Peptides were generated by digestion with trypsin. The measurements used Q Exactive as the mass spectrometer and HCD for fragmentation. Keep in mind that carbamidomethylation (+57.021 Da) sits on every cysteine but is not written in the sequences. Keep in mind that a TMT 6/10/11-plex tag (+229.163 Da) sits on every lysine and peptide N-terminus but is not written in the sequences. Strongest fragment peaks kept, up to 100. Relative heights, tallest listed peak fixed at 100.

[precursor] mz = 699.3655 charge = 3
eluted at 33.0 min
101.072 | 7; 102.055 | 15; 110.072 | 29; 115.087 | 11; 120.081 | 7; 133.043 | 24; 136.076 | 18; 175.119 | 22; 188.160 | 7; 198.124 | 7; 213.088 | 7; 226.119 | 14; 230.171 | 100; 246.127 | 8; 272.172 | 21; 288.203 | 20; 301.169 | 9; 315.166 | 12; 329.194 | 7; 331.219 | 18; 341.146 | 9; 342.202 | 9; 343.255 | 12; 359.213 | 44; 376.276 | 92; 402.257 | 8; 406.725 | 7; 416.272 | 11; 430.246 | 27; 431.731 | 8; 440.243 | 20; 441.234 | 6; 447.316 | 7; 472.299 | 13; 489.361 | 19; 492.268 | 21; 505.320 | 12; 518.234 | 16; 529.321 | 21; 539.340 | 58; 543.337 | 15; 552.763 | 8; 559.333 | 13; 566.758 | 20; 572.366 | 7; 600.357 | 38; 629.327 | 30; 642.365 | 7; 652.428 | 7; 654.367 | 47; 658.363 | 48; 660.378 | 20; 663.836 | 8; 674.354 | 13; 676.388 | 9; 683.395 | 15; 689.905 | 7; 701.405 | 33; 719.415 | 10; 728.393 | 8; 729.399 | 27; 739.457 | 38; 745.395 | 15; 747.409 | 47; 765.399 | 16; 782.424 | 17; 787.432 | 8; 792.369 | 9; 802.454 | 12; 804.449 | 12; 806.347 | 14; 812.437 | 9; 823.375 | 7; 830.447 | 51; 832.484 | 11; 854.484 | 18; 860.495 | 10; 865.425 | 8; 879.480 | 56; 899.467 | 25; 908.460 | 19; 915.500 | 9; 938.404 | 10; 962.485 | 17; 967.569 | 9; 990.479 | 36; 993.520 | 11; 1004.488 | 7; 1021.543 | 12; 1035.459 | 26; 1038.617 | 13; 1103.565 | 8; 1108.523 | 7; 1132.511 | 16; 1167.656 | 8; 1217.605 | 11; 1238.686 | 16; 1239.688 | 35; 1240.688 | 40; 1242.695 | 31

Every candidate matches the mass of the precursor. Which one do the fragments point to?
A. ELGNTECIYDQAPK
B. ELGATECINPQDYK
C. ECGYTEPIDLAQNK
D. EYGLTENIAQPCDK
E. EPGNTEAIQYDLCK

It's B: ELGATECINPQDYK.

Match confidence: firm, 99%
Assignments:
Q immonium	101.072
E immonium	102.055
C(cam) immonium	133.043
Y immonium	136.076
cleaved tag	230.171
a1	331.219
internal-PQD	341.146
b1	359.213
y1	376.276
y5-NH3²⁺	431.731
y5²⁺	440.243
b2	472.299
b3	529.321
y2	539.340
b4	600.357
y3	654.367
b5-H2O	683.395
b5	701.405
y4-NH3	765.399
y4	782.424
a6	802.454
b6-H2O	812.437
b6	830.447
y5	879.480
a7	962.485
b7	990.479
y6	993.520
b8	1103.565
b9	1217.605